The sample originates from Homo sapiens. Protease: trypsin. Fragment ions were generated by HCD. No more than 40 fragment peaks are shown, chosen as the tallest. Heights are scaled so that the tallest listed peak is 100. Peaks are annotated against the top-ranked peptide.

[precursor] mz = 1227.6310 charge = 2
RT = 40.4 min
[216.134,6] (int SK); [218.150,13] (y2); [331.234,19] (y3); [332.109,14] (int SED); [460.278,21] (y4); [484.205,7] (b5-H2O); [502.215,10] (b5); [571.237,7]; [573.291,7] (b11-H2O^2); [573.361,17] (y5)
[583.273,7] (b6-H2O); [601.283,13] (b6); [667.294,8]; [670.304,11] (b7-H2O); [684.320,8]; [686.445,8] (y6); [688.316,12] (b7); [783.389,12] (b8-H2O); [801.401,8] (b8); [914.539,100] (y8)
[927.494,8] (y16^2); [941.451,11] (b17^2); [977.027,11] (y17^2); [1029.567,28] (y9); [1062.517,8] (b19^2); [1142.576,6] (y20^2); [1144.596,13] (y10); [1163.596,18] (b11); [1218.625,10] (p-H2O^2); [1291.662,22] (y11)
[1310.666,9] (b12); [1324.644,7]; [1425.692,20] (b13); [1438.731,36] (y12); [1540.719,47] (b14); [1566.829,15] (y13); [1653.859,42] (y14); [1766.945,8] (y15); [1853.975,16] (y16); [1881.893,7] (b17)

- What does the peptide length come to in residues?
  Residues: 22.

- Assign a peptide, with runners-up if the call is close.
  GLSEDVSISKFFDDPMLLELAK, 99%

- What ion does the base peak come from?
  That peak, m/z 914.539, is y8: the last 8 residues (PMLLELAK), charge 1+.

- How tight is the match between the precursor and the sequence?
  We calculate m/z 1227.6273, so the error is +3.0 ppm.